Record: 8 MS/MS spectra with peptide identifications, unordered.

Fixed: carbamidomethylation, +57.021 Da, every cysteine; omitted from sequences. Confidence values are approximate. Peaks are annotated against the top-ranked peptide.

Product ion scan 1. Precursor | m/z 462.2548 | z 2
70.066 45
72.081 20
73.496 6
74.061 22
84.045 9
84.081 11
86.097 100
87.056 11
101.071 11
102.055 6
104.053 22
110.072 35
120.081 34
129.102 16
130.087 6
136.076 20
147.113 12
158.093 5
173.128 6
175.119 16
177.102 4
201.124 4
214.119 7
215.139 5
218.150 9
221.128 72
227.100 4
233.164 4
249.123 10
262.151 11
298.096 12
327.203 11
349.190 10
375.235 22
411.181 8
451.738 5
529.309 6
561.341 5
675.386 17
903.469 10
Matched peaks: {"y1 +K": 147.113, "y2 +A": 218.150, "y3 +M": 349.190, "y5 +VL": 561.341, "y6 +N": 675.386, "b2 +TF": 249.123, "y1-H2O": 129.102, "y1-NH3": 130.087, "y2-NH3": 201.124, "a1": 74.061, "a2": 221.128, "int(NV)": 214.119, "int(NVL)": 327.203, "imm. V": 72.081, "imm. K-NH3": 84.081, "imm. L/I": 86.097, "imm. N": 87.056, "imm. M": 104.053, "imm. F": 120.081}
Candidate sequences:
1. TFNVLMAK [confident, 98%]
Chemical formula: C42H70N10O11S | Theoretical neutral mass: 922.4946 Da | Observed mass: 922.495 Da

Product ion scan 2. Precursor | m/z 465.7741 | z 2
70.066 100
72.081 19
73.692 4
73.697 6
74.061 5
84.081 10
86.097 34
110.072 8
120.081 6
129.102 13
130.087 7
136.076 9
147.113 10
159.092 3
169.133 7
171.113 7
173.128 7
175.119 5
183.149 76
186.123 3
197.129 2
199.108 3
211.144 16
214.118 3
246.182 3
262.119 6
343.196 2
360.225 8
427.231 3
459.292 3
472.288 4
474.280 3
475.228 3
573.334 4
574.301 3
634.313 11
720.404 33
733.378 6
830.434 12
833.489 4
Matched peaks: {"y1 +K": 147.113, "y2 +V": 246.182, "y3 +N": 360.225, "y4 +V": 459.292, "y5 +N": 573.334, "y6 +F": 720.404, "y7 +I": 833.489, "b2 +PI": 211.144, "y1-H2O": 129.102, "y1-NH3": 130.087, "y3-NH3": 343.196, "a2": 183.149, "int(NV-CO)": 186.123, "int(NV)": 214.118, "int(FN)": 262.119, "int(NVNV)": 427.231, "int(FNVN)": 475.228, "imm. P": 70.066, "imm. V": 72.081, "imm. K-NH3": 84.081, "imm. L/I": 86.097, "imm. F": 120.081}
Candidate sequences:
1. PIFNVNVK [confident, 99%]
Chemical formula: C44H71N11O11 | Theoretical neutral mass: 929.5335 Da | Observed mass: 929.534 Da

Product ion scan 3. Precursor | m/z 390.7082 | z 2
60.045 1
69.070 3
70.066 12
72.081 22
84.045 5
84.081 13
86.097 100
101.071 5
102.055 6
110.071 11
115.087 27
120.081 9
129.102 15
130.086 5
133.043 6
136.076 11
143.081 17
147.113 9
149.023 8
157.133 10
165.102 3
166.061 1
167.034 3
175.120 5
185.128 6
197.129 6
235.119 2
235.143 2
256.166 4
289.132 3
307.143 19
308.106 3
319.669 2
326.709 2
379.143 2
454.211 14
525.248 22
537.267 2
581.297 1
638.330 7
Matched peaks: {"y1 +K": 147.113, "y2 +C": 307.143, "y3 +F": 454.211, "y4 +A": 525.248, "y5 +I": 638.330, "y5²⁺": 319.669, "b2 +AA": 143.081, "b3 +I": 256.166, "y1-H2O": 129.102, "y1-NH3": 130.086, "y2-H2O": 289.132, "a2": 115.087, "int(AI-CO)": 157.133, "int(AI)": 185.128, "int(FC)": 308.106, "int(AFC)": 379.143, "imm. K-NH3": 84.081, "imm. L/I": 86.097, "imm. F": 120.081, "imm. C(cam)": 133.043}
Candidate sequences:
1. AAIAFCK [confident, 98%]
Chemical formula: C35H57N9O9S | Theoretical neutral mass: 779.4000 Da | Observed mass: 779.402 Da

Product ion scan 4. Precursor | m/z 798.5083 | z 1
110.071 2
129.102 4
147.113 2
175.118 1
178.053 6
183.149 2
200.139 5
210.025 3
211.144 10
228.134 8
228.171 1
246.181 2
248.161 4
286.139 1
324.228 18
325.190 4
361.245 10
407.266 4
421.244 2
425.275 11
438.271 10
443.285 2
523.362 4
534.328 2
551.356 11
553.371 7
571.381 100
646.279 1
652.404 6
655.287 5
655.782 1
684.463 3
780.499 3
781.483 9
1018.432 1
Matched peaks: {"y1 +K": 147.113, "y2 +T": 248.161, "y3 +L": 361.245, "y5 +PL": 571.381, "y6 +I": 684.463, "b2 +NI": 228.134, "b3 +P": 325.190, "b4 +L": 438.271, "b5 +L": 551.356, "b6 +T": 652.404, "y1-H2O": 129.102, "y5-H2O": 553.371, "b4-NH3": 421.244, "b5-NH3": 534.328, "a2": 200.139, "a5": 523.362, "p-H2O": 780.499, "p-NH3": 781.483, "int(IP-CO)": 183.149, "int(IP)": 211.144, "int(IPL)": 324.228, "int(PLLT)": 425.275}
Candidate sequences:
1. NIPLLTK [confident, 98%]
Chemical formula: C37H67N9O10 | Theoretical neutral mass: 797.5011 Da | Observed mass: 797.501 Da

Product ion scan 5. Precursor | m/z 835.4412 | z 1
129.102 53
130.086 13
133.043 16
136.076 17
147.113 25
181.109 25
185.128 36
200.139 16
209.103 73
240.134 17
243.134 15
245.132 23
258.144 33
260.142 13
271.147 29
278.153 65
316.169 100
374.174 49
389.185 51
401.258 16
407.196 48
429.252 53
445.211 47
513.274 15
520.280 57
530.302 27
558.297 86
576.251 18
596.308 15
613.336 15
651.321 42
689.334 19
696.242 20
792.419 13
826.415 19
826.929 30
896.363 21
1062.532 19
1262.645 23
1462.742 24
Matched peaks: {"y1 +K": 147.113, "y2 +M": 278.153, "y3 +E": 407.196, "y4 +L": 520.280, "y5 +M": 651.321, "b2 +AL": 185.128, "b3 +M": 316.169, "b4 +L": 429.252, "b5 +E": 558.297, "b6 +M": 689.334, "y1-H2O": 129.102, "y2-H2O": 260.142, "y3-H2O": 389.185, "a4": 401.258, "a5": 530.302, "int(LE)": 243.134, "int(LM)": 245.132, "int(MLE)": 374.174}
Candidate sequences:
1. ALMLEMK [confident, 98%]
Chemical formula: C36H66N8O10S2 | Theoretical neutral mass: 834.4343 Da | Observed mass: 834.434 Da

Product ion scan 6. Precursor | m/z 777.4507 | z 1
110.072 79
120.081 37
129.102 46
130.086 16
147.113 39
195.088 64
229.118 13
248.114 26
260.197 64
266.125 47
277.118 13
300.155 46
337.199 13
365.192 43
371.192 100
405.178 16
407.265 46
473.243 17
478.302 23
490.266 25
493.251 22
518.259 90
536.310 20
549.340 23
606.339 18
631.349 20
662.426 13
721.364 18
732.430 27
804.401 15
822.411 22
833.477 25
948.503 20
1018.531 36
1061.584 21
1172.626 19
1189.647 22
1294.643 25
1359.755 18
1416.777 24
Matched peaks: {"y1 +K": 147.113, "y2 +I": 260.197, "y3 +F": 407.265, "y4 +A": 478.302, "y5 +A": 549.340, "y6 +I": 662.426, "b2 +DI": 229.118, "b3 +A": 300.155, "b4 +A": 371.192, "b5 +F": 518.259, "b6 +I": 631.349, "y1-H2O": 129.102, "a5": 490.266, "imm. F": 120.081}
Candidate sequences:
1. DIAAFIK [confident, 99%]
Chemical formula: C37H60N8O10 | Theoretical neutral mass: 776.4432 Da | Observed mass: 776.443 Da

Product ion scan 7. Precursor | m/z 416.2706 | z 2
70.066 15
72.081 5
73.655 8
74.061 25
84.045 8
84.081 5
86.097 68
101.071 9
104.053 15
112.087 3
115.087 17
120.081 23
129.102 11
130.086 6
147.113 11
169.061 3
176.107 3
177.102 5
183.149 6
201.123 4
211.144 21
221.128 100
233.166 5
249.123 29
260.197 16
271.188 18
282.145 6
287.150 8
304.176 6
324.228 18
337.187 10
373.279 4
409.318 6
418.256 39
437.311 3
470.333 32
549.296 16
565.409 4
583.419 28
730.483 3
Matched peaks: {"y1 +K": 147.113, "y2 +I": 260.197, "y3 +L": 373.279, "y4 +P": 470.333, "y5 +L": 583.419, "y6 +F": 730.483, "b2 +TF": 249.123, "y1-H2O": 129.102, "y1-NH3": 130.086, "a1": 74.061, "a2": 221.128, "int(LP-CO)": 183.149, "int(LP)": 211.144, "int(LPL)": 324.228, "int(LPLI)": 437.311, "imm. P": 70.066, "imm. K-NH3": 84.081, "imm. L/I": 86.097, "imm. F": 120.081}
Candidate sequences:
1. TFLPLIK [fairly confident, 90%]
Chemical formula: C42H70N8O9 | Theoretical neutral mass: 830.5266 Da | Observed mass: 830.527 Da

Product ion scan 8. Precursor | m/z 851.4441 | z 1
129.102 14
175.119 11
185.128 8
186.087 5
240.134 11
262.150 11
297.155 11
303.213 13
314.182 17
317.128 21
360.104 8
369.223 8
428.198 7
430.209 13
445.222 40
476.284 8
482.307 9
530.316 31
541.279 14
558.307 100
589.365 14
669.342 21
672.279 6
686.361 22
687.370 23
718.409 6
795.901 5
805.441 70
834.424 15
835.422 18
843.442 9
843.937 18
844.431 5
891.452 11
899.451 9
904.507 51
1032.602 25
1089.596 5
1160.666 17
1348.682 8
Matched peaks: {"b3 +KGQ": 314.182, "b4 +M": 445.222, "b5 +I": 558.307, "b6 +Q": 686.361, "b4-NH3": 428.198, "b5-NH3": 541.279, "b6-NH3": 669.342, "p-NH3": 834.424, "int(GQM)": 317.128, "int(GQMI)": 430.209}
Candidate sequences:
1. KGQMIQF [fairly confident, 95%]
Chemical formula: C38H62N10O10S | Theoretical neutral mass: 850.4371 Da | Observed mass: 850.437 Da

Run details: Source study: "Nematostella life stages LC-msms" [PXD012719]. The sample under study is from Nematostella vectensis. Protein cleavage by trypsin. These spectra were measured on Q Exactive. Multiply charged fragments may be listed at their singly charged m/z, since the data were charge-deconvoluted.